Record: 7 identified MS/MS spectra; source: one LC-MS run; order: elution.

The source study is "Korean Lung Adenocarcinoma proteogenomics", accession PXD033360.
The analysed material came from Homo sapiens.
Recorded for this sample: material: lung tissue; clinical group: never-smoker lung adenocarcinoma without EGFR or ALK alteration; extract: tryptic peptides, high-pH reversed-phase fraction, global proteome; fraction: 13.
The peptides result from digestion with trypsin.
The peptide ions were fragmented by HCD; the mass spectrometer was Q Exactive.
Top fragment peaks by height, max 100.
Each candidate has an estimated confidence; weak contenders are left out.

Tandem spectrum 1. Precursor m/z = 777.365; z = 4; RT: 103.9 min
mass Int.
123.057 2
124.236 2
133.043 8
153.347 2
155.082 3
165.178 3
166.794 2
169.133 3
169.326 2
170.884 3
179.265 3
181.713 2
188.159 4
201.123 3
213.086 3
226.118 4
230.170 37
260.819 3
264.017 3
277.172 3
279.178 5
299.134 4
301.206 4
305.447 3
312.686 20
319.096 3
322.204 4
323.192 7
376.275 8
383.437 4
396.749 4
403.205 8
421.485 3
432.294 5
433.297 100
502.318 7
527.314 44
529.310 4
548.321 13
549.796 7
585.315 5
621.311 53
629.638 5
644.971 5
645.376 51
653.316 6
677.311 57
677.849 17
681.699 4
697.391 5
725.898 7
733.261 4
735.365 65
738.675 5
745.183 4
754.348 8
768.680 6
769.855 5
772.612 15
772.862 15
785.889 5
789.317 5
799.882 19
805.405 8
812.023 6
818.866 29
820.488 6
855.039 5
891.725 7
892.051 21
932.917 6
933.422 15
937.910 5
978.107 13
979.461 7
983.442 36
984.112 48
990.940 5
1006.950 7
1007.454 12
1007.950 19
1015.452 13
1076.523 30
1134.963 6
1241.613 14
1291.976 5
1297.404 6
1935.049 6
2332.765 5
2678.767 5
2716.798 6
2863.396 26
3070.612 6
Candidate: (tmt)-ASRPPVC(cam)EDIDEC(cam)RDPSSC(cam)PDGK(tmt) as its M+1 isotope (0.99)
Elemental formula: C120[13C]8H207N35[15N]2O46S3 | Theoretical neutral mass: 3104.4367 Da | Backbone bonds with an ion: 14 of 22 | Protein: Latent-transforming growth factor beta-binding protein 3 (LTBP3, Q9NS15) | Protein's organism: Homo sapiens | Order taken from the database: S2-V6, C7-D9, C13-D15
Ions assigned:
| m/z | ion |
|---|---|
| 133.043 | immonium C(cam) |
| 213.086 | internal DP |
| 230.170 | tag ion |
| 301.206 | b1 |
| 312.686 | b4-NH3^2 |
| 323.192 | y4^2 |
| 376.275 | y1 |
| 403.205 | y5^2 |
| 433.297 | y2 |
| 527.314 | b3-NH3 |
| 548.321 | y3 |
| 621.311 | b9^2 |
| 645.376 | y4 |
| 677.311 | b15^3 |
| 677.849 | b10^2 |
| 735.365 | b11^2 |
| 738.675 | b17^3 |
| 754.348 | y11^2 |
| 772.612 | prec-H2O^4 |
| 772.862 | prec-NH3^4 |
| 799.882 | b12^2 |
| 805.405 | y5 |
| 818.866 | y12^2 |
| 820.488 | b6-NH3 |
| 891.725 | b21^3 |
| 932.917 | y14^2 |
| 933.422 | y14^2 13C |
| 979.461 | y7 |
| 1006.950 | b15-NH3^2 |
| 1007.454 | b15-NH3^2 13C |
| 1007.950 | b15-NH3^2 13C2 |
| 1015.452 | b15^2 |
| 1076.523 | y8 |
| 1134.963 | y17^2 |
| 1241.613 | b9 |

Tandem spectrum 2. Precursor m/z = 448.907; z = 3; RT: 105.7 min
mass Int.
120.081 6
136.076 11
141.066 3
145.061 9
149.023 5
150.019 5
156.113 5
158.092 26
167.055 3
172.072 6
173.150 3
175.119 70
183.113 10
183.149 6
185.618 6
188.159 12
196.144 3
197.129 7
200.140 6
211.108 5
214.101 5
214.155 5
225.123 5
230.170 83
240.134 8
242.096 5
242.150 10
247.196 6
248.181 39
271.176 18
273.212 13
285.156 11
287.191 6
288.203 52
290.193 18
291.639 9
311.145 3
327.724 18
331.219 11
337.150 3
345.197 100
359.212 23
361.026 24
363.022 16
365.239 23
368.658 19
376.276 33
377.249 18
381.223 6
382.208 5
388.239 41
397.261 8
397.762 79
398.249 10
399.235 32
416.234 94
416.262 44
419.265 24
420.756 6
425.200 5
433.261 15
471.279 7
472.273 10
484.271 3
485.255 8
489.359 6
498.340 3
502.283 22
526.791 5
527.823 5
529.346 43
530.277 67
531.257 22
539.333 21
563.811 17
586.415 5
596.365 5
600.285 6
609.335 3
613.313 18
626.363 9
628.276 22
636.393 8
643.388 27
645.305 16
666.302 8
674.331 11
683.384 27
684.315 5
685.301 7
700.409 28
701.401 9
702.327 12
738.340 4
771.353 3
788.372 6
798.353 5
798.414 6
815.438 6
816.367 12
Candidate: (tmt)-DANN(deam)GNLQLR (0.99)
Elemental formula: C52[13C]4H94N17[15N]O20 | Theoretical neutral mass: 1343.6996 Da | Backbone bonds with an ion: 9 of 9 | Protein: Lupus La protein (SSB, P05455) | Protein's organism: Homo sapiens | Order taken from the database: none
Ions assigned:
| m/z | ion |
|---|---|
| 158.092 | y1-NH3 |
| 172.072 | internal GN |
| 175.119 | y1 |
| 214.155 | internal LQ-CO |
| 230.170 | tag ion |
| 242.150 | internal LQ |
| 271.176 | y2-NH3 |
| 285.156 | internal GNL |
| 288.203 | y2 |
| 345.197 | b1 |
| 388.239 | a2 |
| 398.249 | y3-H2O |
| 399.235 | y3-NH3 |
| 416.234 | b2 |
| 416.262 | y3 |
| 502.283 | a3 |
| 529.346 | y4 |
| 530.277 | b3 |
| 626.363 | y5-NH3 |
| 628.276 | b4-NH3 |
| 643.388 | y5 |
| 645.305 | b4 |
| 674.331 | a5 |
| 683.384 | y6-NH3 |
| 684.315 | b5-H2O |
| 685.301 | b5-NH3 |
| 700.409 | y6 |
| 702.327 | b5 |
| 788.372 | a6 |
| 798.353 | b6-H2O |
| 798.414 | y7-NH3 |
| 815.438 | y7 |
| 816.367 | b6 |

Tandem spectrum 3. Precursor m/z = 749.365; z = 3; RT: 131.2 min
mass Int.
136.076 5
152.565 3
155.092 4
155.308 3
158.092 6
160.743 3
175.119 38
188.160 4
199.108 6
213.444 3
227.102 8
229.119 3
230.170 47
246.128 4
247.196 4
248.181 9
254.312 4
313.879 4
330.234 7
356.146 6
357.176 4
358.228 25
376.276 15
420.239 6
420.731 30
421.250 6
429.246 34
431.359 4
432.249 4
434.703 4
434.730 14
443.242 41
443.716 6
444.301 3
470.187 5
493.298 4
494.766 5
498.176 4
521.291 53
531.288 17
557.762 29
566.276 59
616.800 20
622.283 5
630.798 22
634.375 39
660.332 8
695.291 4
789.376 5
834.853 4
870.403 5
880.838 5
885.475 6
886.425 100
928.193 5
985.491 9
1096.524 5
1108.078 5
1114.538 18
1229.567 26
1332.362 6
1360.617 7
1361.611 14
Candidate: (tmt)-QYLNHMDEVPEENLER as its M+1 isotope (0.99)
Elemental formula: C93[13C]4H150N25[15N]O33S | Theoretical neutral mass: 2244.0684 Da | Backbone bonds with an ion: 12 of 15 | Protein: Guanylate-binding protein 4 (GBP4, Q96PP9) | Protein's organism: Homo sapiens | Order taken from the database: N4-H5, N13-E15
Ions assigned:
| m/z | ion |
|---|---|
| 136.076 | immonium Y |
| 158.092 | y1-NH3 |
| 175.119 | y1 |
| 199.108 | internal PE-CO |
| 227.102 | internal PE |
| 229.119 | internal EV |
| 230.170 | tag ion |
| 330.234 | a1 |
| 356.146 | internal PEE |
| 357.176 | internal ENL |
| 358.228 | b1 |
| 434.730 | b5-NH3^2 |
| 443.242 | b5^2 |
| 443.716 | y7^2 |
| 470.187 | internal PEEN |
| 493.298 | a2 |
| 498.176 | internal NHMD |
| 521.291 | b2 |
| 531.288 | y4 |
| 566.276 | b7^2 |
| 622.283 | b8-NH3^2 |
| 630.798 | b8^2 |
| 634.375 | b3 |
| 660.332 | y5 |
| 789.376 | y6 |
| 885.475 | b5 |
| 886.425 | y7 |
| 985.491 | y8 |
| 1096.524 | y9-H2O |
| 1114.538 | y9 |
| 1229.567 | y10 |

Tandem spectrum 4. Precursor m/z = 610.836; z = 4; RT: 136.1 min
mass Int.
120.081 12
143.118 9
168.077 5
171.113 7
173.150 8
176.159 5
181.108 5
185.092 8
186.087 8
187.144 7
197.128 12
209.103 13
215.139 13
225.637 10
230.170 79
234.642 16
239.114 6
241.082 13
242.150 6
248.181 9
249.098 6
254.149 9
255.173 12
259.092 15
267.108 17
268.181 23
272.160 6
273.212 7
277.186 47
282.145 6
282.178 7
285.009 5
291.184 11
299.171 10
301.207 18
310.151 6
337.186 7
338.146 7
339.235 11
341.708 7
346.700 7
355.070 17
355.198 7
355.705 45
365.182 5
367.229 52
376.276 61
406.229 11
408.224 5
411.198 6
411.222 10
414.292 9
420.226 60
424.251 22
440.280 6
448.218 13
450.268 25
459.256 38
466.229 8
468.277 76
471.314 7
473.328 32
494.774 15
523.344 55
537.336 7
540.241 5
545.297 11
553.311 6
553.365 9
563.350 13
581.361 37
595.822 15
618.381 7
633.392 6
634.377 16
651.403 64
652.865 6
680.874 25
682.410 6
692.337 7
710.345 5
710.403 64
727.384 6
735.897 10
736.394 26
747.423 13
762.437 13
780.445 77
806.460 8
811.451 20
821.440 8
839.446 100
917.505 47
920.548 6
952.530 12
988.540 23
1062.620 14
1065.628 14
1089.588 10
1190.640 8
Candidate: (tmt)-HTIEEIQGLTTAHEQFK(tmt) (0.99)
Elemental formula: C103[13C]8H176N26[15N]2O33 | Theoretical neutral mass: 2439.3164 Da | Backbone bonds with an ion: 15 of 16 | Protein: Alpha-actinin-1 (ACTN1, P12814) | Protein's organism: Homo sapiens | Specificity: one end was not made by the enzyme | Order taken from the database: G8-L9
Ions assigned:
| m/z | ion |
|---|---|
| 120.081 | immonium F |
| 143.118 | internal GL-CO |
| 171.113 | internal GL |
| 181.108 | internal AH-CO |
| 186.087 | internal QG |
| 187.144 | internal TI-CO |
| 197.128 | internal TI-H2O |
| 209.103 | internal AH |
| 215.139 | internal TI |
| 225.637 | b2-H2O^2 |
| 230.170 | tag ion |
| 234.642 | b2^2 |
| 239.114 | internal HE-CO |
| 241.082 | internal EE-H2O |
| 242.150 | internal IQ |
| 249.098 | internal HE-H2O |
| 254.149 | internal GLT-H2O |
| 259.092 | internal EE |
| 267.108 | internal HE |
| 272.160 | internal GLT |
| 282.178 | b3-H2O^2 |
| 291.184 | b3^2 |
| 299.171 | internal IQG |
| 310.151 | internal TAH |
| 338.146 | internal AHE |
| 339.235 | a1 |
| 346.700 | b4-H2O^2 |
| 355.705 | b4^2 |
| 367.229 | b1 |
| 376.276 | y1 |
| 411.198 | internal TTAH |
| 411.222 | b5-H2O^2 |
| 420.226 | b5^2 |
| 440.280 | a2 |
| 450.268 | b2-H2O |
| 459.256 | y5^2 |
| 468.277 | b2 |
| 494.774 | y6^2 |
| 523.344 | y2 |
| 545.297 | y7^2 |
| 553.365 | a3 |
| 563.350 | b3-H2O |
| 581.361 | b3 |
| 595.822 | y8^2 |
| 633.392 | y3-H2O |
| 634.377 | y3-NH3 |
| 651.403 | y3 |
| 680.874 | y10^2 |
| 682.410 | a4 |
| 710.403 | b4 |
| 735.897 | y11-H2O^2 |
| 736.394 | y11-NH3^2 |
| 762.437 | y4-H2O |
| 780.445 | y4 |
| 811.451 | a5 |
| 821.440 | b5-H2O |
| 839.446 | b5 |
| 917.505 | y5 |
| 952.530 | b6 |
| 988.540 | y6 |
| 1089.588 | y7 |
| 1190.640 | y8 |

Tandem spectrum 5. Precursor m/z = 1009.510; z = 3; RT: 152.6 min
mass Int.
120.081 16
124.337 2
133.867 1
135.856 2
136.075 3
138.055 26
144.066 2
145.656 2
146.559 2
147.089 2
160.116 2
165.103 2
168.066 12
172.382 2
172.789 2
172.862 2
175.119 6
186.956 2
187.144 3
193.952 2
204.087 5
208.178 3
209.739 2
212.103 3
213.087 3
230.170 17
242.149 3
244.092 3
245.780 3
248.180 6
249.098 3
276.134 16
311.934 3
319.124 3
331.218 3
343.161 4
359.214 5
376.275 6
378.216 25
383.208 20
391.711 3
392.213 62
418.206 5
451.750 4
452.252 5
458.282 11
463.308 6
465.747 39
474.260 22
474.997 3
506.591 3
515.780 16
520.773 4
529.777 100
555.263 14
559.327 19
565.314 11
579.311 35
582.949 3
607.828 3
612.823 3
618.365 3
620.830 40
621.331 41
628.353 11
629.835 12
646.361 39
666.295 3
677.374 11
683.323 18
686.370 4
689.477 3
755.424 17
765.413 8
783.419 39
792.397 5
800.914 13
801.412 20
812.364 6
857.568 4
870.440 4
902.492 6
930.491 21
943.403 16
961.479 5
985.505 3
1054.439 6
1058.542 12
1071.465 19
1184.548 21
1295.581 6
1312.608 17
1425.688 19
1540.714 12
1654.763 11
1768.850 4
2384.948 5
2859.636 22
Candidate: (tmt)-EVTSHFQVTLNDIQLQMEQHNER as its M+1 isotope (0.99)
Elemental formula: C126[13C]4H206N37[15N]O43S | Theoretical neutral mass: 3024.4926 Da | Backbone bonds with an ion: 21 of 22 | Protein: Alpha-taxilin (TXLNA, P40222) | Protein's organism: Homo sapiens | Order taken from the database: N21-E22
Ions assigned:
| m/z | ion |
|---|---|
| 120.081 | immonium F |
| 175.119 | y1 |
| 230.170 | tag ion |
| 242.149 | internal IQ |
| 244.092 | internal NE |
| 276.134 | internal FQ |
| 331.218 | a1 |
| 343.161 | internal LND |
| 359.214 | b1 |
| 383.208 | b5-H2O^2 |
| 392.213 | b5^2 |
| 418.206 | y3 |
| 458.282 | b2 |
| 465.747 | b6^2 |
| 520.773 | b7-H2O^2 |
| 529.777 | b7^2 |
| 555.263 | y4 |
| 559.327 | b3 |
| 579.311 | b8^2 |
| 618.365 | a4 |
| 620.830 | b9-H2O^2 |
| 621.331 | b9-H2O^2 13C |
| 628.353 | b4-H2O |
| 629.835 | b9^2 |
| 646.361 | b4 |
| 666.295 | y5-NH3 |
| 677.374 | b10-H2O^2 |
| 683.323 | y5 |
| 686.370 | b10^2 |
| 755.424 | a5 |
| 765.413 | b5-H2O |
| 783.419 | b5 |
| 792.397 | b12-NH3^2 |
| 800.914 | b12^2 |
| 801.412 | b12^2 13C |
| 812.364 | y6 |
| 902.492 | a6 |
| 930.491 | b6 |
| 943.403 | y7 |
| 1054.439 | y8-NH3 |
| 1058.542 | b7 |
| 1071.465 | y8 |
| 1184.548 | y9 |
| 1295.581 | y10-NH3 |
| 1312.608 | y10 |
| 1425.688 | y11 |
| 1540.714 | y12 |
| 1654.763 | y13 |

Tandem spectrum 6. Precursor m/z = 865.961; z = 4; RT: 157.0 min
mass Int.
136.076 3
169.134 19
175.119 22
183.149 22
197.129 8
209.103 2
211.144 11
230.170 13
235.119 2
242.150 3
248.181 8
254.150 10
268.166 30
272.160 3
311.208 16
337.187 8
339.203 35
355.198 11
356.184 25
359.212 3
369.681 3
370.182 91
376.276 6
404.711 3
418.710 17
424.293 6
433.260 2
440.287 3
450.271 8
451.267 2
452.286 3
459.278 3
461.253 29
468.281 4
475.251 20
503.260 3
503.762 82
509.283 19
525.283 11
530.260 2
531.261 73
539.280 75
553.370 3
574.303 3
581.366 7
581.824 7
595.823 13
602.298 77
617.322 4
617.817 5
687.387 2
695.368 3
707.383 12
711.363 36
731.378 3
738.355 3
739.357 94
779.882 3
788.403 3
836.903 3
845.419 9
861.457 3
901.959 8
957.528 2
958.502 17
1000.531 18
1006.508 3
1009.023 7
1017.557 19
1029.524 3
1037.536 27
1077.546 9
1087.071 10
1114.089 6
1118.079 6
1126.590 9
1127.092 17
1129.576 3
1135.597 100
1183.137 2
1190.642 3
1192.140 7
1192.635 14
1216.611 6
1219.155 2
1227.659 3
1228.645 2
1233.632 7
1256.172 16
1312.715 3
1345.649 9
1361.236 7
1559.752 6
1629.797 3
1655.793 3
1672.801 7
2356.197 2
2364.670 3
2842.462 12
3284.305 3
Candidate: (tmt)-EGDAHPLGALPVGTLINNVESEPGRGAQYIR as its M+1 isotope (0.99)
Elemental formula: C148[13C]4H244N43[15N]O48 | Theoretical neutral mass: 3458.8109 Da | Backbone bonds with an ion: 22 of 30 | Protein: Large ribosomal subunit protein uL2m (MRPL2, Q5T653) | Protein's organism: Homo sapiens | Order taken from the database: G2-D3, V19-E20, S21-E22, P23-R25, G26-Q28, Y29-I30
Ions assigned:
| m/z | ion |
|---|---|
| 136.076 | immonium Y |
| 169.134 | internal PV-CO |
| 175.119 | y1 |
| 183.149 | internal PL-CO |
| 197.129 | internal PV |
| 209.103 | internal AH |
| 211.144 | internal PL |
| 230.170 | tag ion |
| 235.119 | internal HP |
| 242.150 | internal LGA |
| 254.150 | internal PVG |
| 268.166 | internal PLG |
| 272.160 | internal GTL |
| 339.203 | internal PLGA |
| 355.198 | internal PVGT |
| 359.212 | b1 |
| 370.182 | b5^2 |
| 418.710 | b6^2 |
| 451.267 | y3 |
| 452.286 | internal PLGAL |
| 468.281 | internal PVGTL |
| 475.251 | b7^2 |
| 503.762 | b8^2 |
| 509.283 | y9^2 |
| 531.261 | b3 |
| 539.280 | b9^2 |
| 574.303 | a4 |
| 581.366 | internal PVGTLI |
| 595.823 | b10^2 |
| 602.298 | b4 |
| 617.322 | y11^2 |
| 707.383 | y6 |
| 711.363 | a5 |
| 731.378 | y13^2 |
| 739.357 | b5 |
| 779.882 | y14-NH3^2 |
| 788.403 | y14^2 |
| 836.903 | y15-NH3^2 |
| 845.419 | y15^2 |
| 861.457 | prec-NH3^4 |
| 901.959 | y16^2 |
| 958.502 | y17^2 |
| 1000.531 | y9-NH3 |
| 1006.508 | b8 |
| 1009.023 | y18^2 |
| 1017.557 | y9 |
| 1037.536 | y19^2 |
| 1077.546 | b9 |
| 1087.071 | y20^2 |
| 1126.590 | y21-H2O^2 |
| 1127.092 | y21-NH3^2 |
| 1129.576 | y10-NH3 |
| 1135.597 | y21^2 |
| 1183.137 | y22-H2O^2 |
| 1190.642 | b10 |
| 1192.140 | y22^2 |
| 1192.635 | y22^2 13C |
| 1216.611 | y11-NH3 |
| 1219.155 | y23-NH3^2 |
| 1227.659 | y23^2 |
| 1233.632 | y11 |
| 1256.172 | y24^2 |
| 1312.715 | y25^2 |
| 1345.649 | y12-NH3 |
| 1361.236 | y26^2 |
| 1672.801 | y15-NH3 |

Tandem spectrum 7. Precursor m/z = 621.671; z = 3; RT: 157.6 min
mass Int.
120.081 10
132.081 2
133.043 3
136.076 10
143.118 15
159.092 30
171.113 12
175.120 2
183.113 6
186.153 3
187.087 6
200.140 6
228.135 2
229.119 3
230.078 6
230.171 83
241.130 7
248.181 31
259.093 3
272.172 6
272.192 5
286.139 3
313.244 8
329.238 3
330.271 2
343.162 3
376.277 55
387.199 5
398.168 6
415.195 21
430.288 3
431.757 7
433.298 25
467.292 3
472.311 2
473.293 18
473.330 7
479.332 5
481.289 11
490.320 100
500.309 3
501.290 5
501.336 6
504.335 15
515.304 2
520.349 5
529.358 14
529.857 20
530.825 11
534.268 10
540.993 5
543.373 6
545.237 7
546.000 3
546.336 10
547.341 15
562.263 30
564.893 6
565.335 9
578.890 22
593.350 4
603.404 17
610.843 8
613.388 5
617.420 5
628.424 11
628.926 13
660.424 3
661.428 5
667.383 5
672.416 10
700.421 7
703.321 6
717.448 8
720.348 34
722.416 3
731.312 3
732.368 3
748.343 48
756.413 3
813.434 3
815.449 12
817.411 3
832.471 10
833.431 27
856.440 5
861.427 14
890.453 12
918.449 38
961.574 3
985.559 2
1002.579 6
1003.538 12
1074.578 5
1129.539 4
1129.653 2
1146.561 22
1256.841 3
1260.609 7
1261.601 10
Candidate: REEFWLGLDNLNK(tmt) (0.99)
Elemental formula: C82[13C]4H132N21[15N]O24 | Theoretical neutral mass: 1861.9889 Da | Backbone bonds with an ion: 10 of 12 | Protein: Tenascin (TNC, P24821) | Protein's organism: Homo sapiens | Order taken from the database: R1-E3
Ions assigned:
| m/z | ion |
|---|---|
| 120.081 | immonium F |
| 143.118 | internal LG-CO |
| 159.092 | immonium W |
| 171.113 | internal LG |
| 200.140 | internal NL-CO |
| 228.135 | internal NL |
| 229.119 | internal LD |
| 230.078 | internal DN |
| 230.171 | tag ion |
| 259.093 | internal EE |
| 286.139 | internal GLD |
| 343.162 | internal LDN |
| 376.277 | y1 |
| 387.199 | a3 |
| 398.168 | b3-NH3 |
| 415.195 | b3 |
| 472.311 | y2-H2O |
| 473.293 | y2-NH3 |
| 490.320 | y2 |
| 534.268 | a4 |
| 545.237 | b4-NH3 |
| 562.263 | b4 |
| 603.404 | y3 |
| 700.421 | y4-NH3 |
| 717.448 | y4 |
| 720.348 | a5 |
| 731.312 | b5-NH3 |
| 748.343 | b5 |
| 815.449 | y5-NH3 |
| 832.471 | y5 |
| 833.431 | a6 |
| 861.427 | b6 |
| 890.453 | a7 |
| 918.449 | b7 |
| 985.559 | y7-NH3 |
| 1002.579 | y7 |
| 1129.539 | b9-NH3 |
| 1146.561 | b9 |
| 1260.609 | b10 |
| 1261.601 | b10 13C |